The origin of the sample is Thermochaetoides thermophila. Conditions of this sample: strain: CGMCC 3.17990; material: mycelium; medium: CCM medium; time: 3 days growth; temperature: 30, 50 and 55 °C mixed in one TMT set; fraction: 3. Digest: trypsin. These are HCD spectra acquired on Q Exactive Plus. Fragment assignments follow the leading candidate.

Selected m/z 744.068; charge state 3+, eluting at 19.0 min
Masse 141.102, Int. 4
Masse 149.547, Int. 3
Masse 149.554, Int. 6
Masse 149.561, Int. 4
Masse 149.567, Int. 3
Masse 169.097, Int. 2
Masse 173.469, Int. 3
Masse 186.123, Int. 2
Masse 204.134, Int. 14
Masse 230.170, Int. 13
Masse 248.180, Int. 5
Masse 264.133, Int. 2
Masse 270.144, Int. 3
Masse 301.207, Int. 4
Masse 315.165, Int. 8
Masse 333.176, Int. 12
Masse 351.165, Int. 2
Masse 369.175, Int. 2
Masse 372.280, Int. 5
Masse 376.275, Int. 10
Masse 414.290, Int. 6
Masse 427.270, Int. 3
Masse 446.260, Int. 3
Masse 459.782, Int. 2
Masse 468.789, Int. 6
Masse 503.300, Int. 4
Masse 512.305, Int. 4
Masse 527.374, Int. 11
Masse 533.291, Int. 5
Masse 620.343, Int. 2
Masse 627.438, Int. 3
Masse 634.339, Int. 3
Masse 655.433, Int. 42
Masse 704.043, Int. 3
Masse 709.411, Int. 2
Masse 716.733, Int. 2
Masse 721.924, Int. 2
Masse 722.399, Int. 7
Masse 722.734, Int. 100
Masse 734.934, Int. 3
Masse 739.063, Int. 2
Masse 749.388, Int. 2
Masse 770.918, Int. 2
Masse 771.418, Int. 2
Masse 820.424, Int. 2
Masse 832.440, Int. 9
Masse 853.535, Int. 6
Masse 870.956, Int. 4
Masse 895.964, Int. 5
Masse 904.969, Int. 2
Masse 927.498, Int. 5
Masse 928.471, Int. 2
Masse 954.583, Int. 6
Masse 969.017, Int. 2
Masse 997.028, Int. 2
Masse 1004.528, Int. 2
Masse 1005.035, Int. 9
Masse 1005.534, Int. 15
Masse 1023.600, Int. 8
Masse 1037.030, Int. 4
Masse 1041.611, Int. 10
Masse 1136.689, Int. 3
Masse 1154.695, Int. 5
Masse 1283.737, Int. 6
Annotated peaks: 230.170 [tag ion], 376.275 [y1+], 620.343 [y3+], 722.734 [p-CH4SO+++], 749.388 [y4+], 770.918 [y9++], 771.418 [y9++ isotope], 820.424 [y5+], 870.956 [y11++], 927.498 [y12++]
Potential peptides:
- [TMT6plex]-M[Oxidation]IAEAEK[TMT6plex]YAEEDK[TMT6plex] (prob. 90%)
Molecular formula: C89[13C]12H163N18[15N]3O32S
Monoisotopic mass: 2229.1807 Da
Cleavages seen: 7 of 12
Protein: Endoplasmic reticulum chaperone BiP (CTHT_0044200, G0S916)
Species: Chaetomium thermophilum
Observed mass: 2229.182 Da
Order taken from the database: A3-E4, A5-Y8, E11-D12